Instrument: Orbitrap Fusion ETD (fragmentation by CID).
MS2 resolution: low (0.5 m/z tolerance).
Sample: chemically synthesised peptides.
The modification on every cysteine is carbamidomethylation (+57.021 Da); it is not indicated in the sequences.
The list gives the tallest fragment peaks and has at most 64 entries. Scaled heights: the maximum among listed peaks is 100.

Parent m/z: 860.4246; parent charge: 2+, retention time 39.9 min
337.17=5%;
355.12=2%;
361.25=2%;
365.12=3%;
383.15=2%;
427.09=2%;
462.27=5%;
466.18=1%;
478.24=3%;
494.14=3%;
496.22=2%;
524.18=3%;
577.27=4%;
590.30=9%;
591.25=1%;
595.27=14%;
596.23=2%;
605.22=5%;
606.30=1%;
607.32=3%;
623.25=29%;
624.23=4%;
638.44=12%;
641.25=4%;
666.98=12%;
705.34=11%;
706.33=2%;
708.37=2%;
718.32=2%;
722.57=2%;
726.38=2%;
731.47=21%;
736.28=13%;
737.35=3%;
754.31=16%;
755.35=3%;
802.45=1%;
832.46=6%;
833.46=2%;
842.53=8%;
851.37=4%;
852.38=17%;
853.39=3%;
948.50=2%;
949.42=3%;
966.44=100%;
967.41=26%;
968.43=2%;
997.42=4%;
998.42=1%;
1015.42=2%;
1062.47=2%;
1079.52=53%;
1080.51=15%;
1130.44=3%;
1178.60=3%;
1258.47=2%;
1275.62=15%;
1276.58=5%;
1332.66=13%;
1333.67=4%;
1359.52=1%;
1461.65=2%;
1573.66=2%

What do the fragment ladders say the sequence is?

Since the precursor at m/z 860.4246 has charge 2+, its neutral mass is 1718.835 Da.

From a start of water plus a proton (19.018), the y ions read from the C-terminal end:
y ion 361.25: +342.23 = possibly R + W
y ion 462.27: +101.02 = T
y ion 590.30: +128.03 = possibly K/Q, or A + G
y ion 705.34: +115.04 = D
y ion 852.38: +147.04 = F
y ion 966.44: +114.06 = N
y ion 1079.52: +113.08 = L/I
y ion 1178.60: +99.08 = V
y ion 1275.62: +97.02 = P
y ion 1332.66: +57.04 = G
Remaining mass between the last y ion and MH+: 387.18 = an unassigned stretch

The b series is read from the N-terminus and starts from a proton (1.007):
b ion 641.25: +640.24 = an unassigned stretch
b ion 754.31: +113.06 = L/I
b ion 1015.42: +261.11 = possibly C(+57.02) + T, or F + N, or M(+15.99) + N
b ion 1130.44: +115.02 = D
b ion 1258.47: +128.03 = possibly K/Q, or A + G
b ion 1359.52: +101.05 = T
From the last b ion to the whole peptide (MH+ - H2O): 342.31 = possibly R + W

From these steps alone: [387.18 Da]GPVLNFD[128.03 Da]T[342.23 Da]. L stands for leucine or isoleucine, which have the same mass.

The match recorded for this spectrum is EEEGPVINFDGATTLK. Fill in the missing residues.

387.18 Da is EEE, whose residues add up to 387.128.
128.03 Da is GA, whose residues add up to 128.059.
342.23 Da is TLK, whose residues add up to 342.227.
Total: 1718.836 Da calculated, 1718.835 Da from the precursor.

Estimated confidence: 99%
Peak labels: y9 = 966.44; y10 = 1079.52; b6-H2O = 623.25; y9 iso1 = 967.41; y14++ = 731.47; y8 = 852.38; b7 = 754.31; y10 iso1 = 1080.51; y12 = 1275.62; b7-H2O = 736.28; y13 = 1332.66; y13++ = 666.98; y12++ = 638.44; y7 = 705.34; y6 = 590.30; y12 iso1 = 1276.58; y4 = 462.27; b9-H2O = 997.42; b6 = 641.25; y13 iso1 = 1333.67; b5-H2O = 524.18; b7-H2O iso1 = 737.35; y9-NH3 = 949.42; b7 iso1 = 755.35; y8 iso1 = 853.39; b10 = 1130.44; y11 = 1178.60; a7 = 726.38; y10-NH3 = 1062.47; b4-H2O = 427.09; y3 = 361.25; b12 = 1258.47; b9 = 1015.42; y7 iso1 = 706.33; b13 = 1359.52; y6 iso1 = 591.25